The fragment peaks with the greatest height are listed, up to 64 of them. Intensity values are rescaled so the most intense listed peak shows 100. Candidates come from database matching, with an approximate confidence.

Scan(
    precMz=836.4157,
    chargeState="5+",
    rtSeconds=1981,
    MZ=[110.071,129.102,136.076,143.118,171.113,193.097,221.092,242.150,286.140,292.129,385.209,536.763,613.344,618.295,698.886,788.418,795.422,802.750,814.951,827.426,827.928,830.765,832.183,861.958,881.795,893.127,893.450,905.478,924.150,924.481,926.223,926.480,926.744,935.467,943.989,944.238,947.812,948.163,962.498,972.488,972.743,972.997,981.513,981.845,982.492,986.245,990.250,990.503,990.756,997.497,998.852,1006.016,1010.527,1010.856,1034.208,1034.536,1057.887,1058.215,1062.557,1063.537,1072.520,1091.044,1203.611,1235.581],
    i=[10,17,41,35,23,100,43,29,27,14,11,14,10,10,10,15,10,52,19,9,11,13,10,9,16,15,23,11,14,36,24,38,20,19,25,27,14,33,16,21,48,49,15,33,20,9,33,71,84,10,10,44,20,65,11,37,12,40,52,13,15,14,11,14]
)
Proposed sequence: GYADASVRPDIQEVGVDPKTGYGQINIVYHVTEGNPYR
Confidence: 0.60
Alternatives: none found
Peaks accounted for: 110.071 Imm-H; 136.076 Imm-Y; 193.097 a2; 221.092 b2; 286.140 internal EVG; 292.129 b3; 385.209 internal EVGV; 536.763 y9++; 618.295 y10++; 802.750 y21+++; 893.127 y24+++; 893.450 y15-NH3++; 935.467 y8; 981.845 b28+++; 990.503 b19-H2O++; 1072.520 y9; 1091.044 y19++; 1203.611 y21++; 1235.581 y10

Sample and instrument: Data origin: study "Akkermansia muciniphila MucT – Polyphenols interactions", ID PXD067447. The sample was sourced from Akkermansia muciniphila ATCC BAA-835. Sample conditions: strain: MucT (ATCC BAA-835); material: cells; medium: basal medium; treatment: vehicle control; time: 12 h. Protease used: trypsin. Peptides were fragmented with HCD and the spectra were recorded on Orbitrap Exploris 480.